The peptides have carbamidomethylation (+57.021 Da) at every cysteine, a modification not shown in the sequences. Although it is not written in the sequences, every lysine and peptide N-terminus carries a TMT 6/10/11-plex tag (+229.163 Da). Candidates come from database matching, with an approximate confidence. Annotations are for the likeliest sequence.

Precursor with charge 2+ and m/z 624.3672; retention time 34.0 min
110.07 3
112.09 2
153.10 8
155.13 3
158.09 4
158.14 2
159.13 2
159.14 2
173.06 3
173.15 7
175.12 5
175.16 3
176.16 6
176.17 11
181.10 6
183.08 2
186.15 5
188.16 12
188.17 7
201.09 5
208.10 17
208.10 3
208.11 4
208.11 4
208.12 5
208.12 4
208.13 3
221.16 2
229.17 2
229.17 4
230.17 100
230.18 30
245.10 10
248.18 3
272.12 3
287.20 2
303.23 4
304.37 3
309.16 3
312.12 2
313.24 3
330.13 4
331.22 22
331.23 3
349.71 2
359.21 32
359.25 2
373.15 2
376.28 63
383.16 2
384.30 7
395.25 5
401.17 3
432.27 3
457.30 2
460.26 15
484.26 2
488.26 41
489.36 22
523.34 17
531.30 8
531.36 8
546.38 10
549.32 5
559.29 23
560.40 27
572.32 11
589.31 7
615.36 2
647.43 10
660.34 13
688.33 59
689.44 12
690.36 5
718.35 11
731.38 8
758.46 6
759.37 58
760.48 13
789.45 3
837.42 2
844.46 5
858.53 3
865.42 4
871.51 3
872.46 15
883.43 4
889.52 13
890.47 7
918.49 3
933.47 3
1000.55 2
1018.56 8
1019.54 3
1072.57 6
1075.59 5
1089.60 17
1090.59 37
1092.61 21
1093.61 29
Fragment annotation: int(EA-H2O) (183.08); int(EA) (201.09); tag ion (230.17); int(AEA) (272.12); int(EAE-H2O) (312.12); int(EAE) (330.13); a1 (331.22); b1 (359.21); y1-NH3 (359.25); y1 (376.28); int(EAEA) (401.17); a2 (460.26); b2 (488.26); y2 (489.36); a3 (531.30); b3 (559.29); y3 (560.40); parent-H2O++ (615.36); a4 (660.34); b4 (688.33); y4 (689.44); a5 (731.38); b5 (759.37); y5 (760.48); a6 (844.46); y6-H2O (871.51); b6 (872.46); y6 (889.52)
Candidates:
1) EEAEALK - 95%
Modified residues: only the fixed ones | Formula: C49[13C]8H96N10[15N]2O18 | Calculated monoisotopic mass: 1246.7175 Da | Error: +1.9 ppm | Share of listed intensity explained: 55% | Bonds covered: 6 of 6

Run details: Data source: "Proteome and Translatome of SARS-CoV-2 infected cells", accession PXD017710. Sample species: Homo sapiens. Sample details: run type: fraction series; material: cells; fraction: 1. The peptides come from proteins digested with trypsin. Precursors were fragmented using HCD; instrument: Q Exactive HF.